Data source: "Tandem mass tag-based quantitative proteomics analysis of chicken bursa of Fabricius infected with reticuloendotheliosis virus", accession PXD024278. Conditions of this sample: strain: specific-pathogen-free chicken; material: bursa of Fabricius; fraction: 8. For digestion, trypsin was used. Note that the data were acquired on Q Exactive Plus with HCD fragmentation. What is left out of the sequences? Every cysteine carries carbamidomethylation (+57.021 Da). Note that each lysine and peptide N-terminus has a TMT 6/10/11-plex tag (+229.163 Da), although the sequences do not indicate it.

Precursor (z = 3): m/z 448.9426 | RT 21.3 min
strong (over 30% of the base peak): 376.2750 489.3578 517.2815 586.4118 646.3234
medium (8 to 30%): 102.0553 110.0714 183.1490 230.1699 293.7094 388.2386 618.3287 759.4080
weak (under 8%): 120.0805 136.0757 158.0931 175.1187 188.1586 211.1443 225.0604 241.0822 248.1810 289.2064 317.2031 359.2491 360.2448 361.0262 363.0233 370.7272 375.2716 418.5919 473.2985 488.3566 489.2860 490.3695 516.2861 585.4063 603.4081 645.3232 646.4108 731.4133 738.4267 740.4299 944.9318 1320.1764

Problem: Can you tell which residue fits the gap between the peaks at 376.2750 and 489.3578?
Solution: Observed difference: 113.0828. Matching residue: leucine or isoleucine (L/I). Residue mass: 113.0841.

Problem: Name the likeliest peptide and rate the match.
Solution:
1. SAEEIPLK (99%)

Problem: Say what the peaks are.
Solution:
102.0553: imm(E)
183.1490: int IP-CO
211.1443: int IP
230.1699: cleaved tag
289.2064: a1
293.7094: y3++
317.2031: b1
359.2491: y1-NH3
360.2448: a2
376.2750: y1
388.2386: b2
489.2860: a3
489.3578: y2
517.2815: b3
586.4118: y3
618.3287: a4
646.3234: b4
731.4133: a5
759.4080: b5

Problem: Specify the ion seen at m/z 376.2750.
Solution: The peak at m/z 376.2750 is assigned to y1, which represents the last residue (K), charge 1+.

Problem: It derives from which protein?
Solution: Insulin like growth factor 2 mRNA binding protein 2 (IGF2BP2, A0A8V1A171), residues 275 to 282.

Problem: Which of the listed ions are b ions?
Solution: b1, b2, b3, b4 and b5.